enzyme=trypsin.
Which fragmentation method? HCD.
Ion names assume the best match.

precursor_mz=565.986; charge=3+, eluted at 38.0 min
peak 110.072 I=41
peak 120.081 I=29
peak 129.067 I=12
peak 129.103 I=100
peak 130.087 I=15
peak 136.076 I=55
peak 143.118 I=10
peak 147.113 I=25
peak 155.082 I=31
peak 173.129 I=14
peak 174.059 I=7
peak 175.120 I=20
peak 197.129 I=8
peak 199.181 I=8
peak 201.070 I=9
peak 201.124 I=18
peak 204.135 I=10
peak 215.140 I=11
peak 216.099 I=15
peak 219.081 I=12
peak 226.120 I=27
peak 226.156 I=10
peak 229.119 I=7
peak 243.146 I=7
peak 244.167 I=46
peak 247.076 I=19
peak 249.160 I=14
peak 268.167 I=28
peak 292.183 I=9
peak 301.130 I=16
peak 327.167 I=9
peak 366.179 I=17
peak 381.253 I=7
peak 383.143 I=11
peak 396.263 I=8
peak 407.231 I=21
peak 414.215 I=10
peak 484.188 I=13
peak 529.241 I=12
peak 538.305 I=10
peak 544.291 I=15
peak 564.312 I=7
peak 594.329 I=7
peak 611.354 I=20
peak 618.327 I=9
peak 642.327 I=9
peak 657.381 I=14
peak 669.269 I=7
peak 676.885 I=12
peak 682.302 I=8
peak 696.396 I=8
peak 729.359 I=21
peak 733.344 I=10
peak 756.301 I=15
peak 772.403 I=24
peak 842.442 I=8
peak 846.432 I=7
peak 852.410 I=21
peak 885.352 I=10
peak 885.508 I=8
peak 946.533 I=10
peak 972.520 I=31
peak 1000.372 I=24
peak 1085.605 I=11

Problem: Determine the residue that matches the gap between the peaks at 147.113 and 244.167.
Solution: The observed gap, 97.054, agrees with the residue mass of proline (P), 97.053.

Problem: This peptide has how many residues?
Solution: The peptide has 15 residues.

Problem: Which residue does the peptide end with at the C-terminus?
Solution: That is lysine (K).

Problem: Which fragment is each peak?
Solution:
* 147.113 = y1+
* 244.167 = y2+
* 407.231 = y3+
* 544.291 = y4+
* 657.381 = y5+
* 772.403 = y6+
* 972.520 = y8+
* 1085.605 = y9+
* 676.885 = y12++
* 216.099 = b2+
* 611.354 = b6+
* 129.103 = y1-H2O+
* 130.087 = y1-NH3+
* 226.156 = y2-H2O+
* 327.167 = b3-NH3+
* 594.329 = b6-NH3+
* 268.167 = internal-PGI
* 366.179 = internal-DIH
* 381.253 = internal-PGIL
* 396.263 = internal-KPGI
* 414.215 = internal-IHY
* 529.241 = internal-DIHY
* 110.072 = immonium H
* 136.076 = immonium Y

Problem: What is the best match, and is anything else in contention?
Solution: TNKPGILSLDIHYPK
Confidence: confident, 99%

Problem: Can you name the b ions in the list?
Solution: b2 and b6.

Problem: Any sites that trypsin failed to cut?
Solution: The peptide contains none.